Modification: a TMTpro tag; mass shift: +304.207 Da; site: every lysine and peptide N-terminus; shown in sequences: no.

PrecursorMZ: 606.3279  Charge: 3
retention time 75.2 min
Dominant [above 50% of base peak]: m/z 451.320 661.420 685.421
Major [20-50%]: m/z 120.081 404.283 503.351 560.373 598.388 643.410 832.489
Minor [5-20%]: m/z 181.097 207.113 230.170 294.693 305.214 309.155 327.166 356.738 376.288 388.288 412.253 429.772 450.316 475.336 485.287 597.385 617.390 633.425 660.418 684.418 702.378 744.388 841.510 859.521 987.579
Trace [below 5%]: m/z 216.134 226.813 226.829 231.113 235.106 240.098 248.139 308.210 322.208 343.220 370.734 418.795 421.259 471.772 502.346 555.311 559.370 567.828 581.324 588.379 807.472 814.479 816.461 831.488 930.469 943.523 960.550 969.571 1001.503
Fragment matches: 451.320 (y1); 588.379 (y2); 294.693 (y2++); 343.220 (y3++); 581.324 (b2); 744.388 (b3); 930.469 (b4); 1001.503 (b5); 120.081 (Imm-F); 305.214 (tag ion)
Best match: FEYWAMPHK (0.99)
Formula: C75[13C]14H127N15[15N]4O19S; Calculated monoisotopic mass: 1815.9627 Da; Backbone bonds with an ion: 7 of 8; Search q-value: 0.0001

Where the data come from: Enzyme used for proteolysis: trypsin. Instrument for these spectra: Orbitrap Fusion Lumos.